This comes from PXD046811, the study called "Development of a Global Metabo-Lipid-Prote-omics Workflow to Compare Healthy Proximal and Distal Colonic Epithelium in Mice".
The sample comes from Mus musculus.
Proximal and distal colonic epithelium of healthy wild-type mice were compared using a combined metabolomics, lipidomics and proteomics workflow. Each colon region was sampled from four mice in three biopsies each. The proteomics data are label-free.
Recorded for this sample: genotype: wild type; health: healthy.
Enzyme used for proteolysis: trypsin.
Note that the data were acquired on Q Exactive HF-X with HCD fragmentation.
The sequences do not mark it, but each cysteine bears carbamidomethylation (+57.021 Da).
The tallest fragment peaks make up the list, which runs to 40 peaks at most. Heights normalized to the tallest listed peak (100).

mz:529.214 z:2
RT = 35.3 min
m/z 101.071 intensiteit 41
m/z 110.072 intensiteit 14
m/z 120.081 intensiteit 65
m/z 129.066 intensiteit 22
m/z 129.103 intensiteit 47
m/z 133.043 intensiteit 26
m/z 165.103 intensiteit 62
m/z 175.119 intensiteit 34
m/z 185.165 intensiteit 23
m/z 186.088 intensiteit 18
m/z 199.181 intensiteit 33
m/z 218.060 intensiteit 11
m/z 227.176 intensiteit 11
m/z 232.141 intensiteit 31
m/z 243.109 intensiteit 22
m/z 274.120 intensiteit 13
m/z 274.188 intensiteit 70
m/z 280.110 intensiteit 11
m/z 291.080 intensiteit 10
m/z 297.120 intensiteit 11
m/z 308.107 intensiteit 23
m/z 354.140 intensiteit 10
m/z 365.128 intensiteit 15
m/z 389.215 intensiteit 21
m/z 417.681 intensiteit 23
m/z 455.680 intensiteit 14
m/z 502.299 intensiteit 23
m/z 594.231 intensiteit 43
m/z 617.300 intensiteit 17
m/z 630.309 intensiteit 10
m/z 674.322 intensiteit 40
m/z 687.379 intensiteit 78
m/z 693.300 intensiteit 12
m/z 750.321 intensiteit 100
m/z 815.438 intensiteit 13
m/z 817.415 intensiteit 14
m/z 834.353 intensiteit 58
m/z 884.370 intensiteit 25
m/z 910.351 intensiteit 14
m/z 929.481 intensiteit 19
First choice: FCGVCSDGR
Estimated confidence: almost certain, 99%
Not ruled out: n/a
Modified residues: only the fixed ones
Theoretical neutral mass: 1056.4117 Da
Bonds covered: 6 of 8
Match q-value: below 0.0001
Source protein: CCN family member 3 (Ccn3, Q64299)
Position in protein: 288-296
Species: Mus musculus
Annotated peaks: 120.081 = Imm-F | 133.043 = Imm-C(cam) | 175.119 = y1 | 232.141 = y2 | 280.110 = a2 | 308.107 = b2 | 365.128 = b3 | 455.680 = y8++ | 594.231 = y5 | 693.300 = y6 | 750.321 = y7 | 910.351 = y8
Likely co-fragmented peptide: GAGGQGQLDVR [z=2] - 129.066 = b2 | 186.088 = b3 | 243.109 = b4 | 274.188 = y2 | 389.215 = y3 | 502.299 = y4 | 687.379 = y6 | 815.438 = y7 | 929.481 = y9